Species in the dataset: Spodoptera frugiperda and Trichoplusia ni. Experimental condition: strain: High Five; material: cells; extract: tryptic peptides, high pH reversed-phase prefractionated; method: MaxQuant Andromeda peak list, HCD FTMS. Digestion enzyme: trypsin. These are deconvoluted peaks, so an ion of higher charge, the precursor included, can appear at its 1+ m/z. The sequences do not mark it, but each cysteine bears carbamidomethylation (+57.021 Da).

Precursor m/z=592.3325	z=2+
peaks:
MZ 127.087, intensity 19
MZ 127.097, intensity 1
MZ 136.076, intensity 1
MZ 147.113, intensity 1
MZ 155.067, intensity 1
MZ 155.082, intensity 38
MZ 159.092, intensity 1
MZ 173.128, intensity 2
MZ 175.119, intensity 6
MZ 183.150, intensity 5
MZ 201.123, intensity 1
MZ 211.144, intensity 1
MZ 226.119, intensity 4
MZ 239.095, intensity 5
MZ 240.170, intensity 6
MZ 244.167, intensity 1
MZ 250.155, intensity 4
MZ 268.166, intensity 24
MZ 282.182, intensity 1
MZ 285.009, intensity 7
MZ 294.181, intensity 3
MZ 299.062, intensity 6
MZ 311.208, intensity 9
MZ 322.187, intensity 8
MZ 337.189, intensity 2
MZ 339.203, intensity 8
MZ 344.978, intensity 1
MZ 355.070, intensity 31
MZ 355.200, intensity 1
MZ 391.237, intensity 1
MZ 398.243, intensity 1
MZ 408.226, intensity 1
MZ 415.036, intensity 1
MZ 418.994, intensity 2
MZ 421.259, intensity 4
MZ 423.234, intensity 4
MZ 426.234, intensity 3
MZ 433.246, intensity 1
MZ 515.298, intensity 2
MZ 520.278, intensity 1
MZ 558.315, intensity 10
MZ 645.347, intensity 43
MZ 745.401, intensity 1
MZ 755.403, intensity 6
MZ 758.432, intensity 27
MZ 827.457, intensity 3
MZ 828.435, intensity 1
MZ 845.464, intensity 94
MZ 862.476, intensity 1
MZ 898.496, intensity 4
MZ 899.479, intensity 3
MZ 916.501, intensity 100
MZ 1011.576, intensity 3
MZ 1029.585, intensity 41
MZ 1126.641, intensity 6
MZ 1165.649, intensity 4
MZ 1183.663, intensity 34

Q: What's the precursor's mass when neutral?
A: 1182.650 Da, i.e. (m/z − 1.00728) × 2.

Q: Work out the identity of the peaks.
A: 175.119: y1 | 322.187: y2 | 421.259: y3 | 558.315: y4 | 645.347: y5 | 758.432: y6 | 845.464: y7 | 423.234: y7++ | 916.501: y8 | 1029.585: y9 | 515.298: y9++ | 1126.641: y10 | 155.082: b2 | 268.166: b3 | 339.203: b4 | 426.234: b5 | 862.476: b9 | 827.457: y7-H2O | 828.435: y7-NH3 | 898.496: y8-H2O | 899.479: y8-NH3 | 1011.576: y9-H2O | 250.155: b3-H2O | 408.226: b5-H2O | 745.401: b8-H2O | 127.087: a2 | 240.170: a3 | 311.208: a4 | 398.243: a5 | 1183.663: precursor | 173.128: internal SI-CO | 183.150: internal PL-CO | 201.123: internal SI | 211.144: internal PL | 282.182: internal PLA

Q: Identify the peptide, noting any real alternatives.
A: GPLASISHVFR (0.99)

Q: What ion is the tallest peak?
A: The peak at m/z 916.501 belongs to y8, i.e. the last 8 residues (ASISHVFR), charge 1+.

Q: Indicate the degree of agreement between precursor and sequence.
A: theoretical_mz=592.3327; error=-0.4 ppm.

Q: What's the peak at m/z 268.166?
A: The ion observed at m/z 268.166 is b3. It represents the first 3 residues (GPL), charge 1+.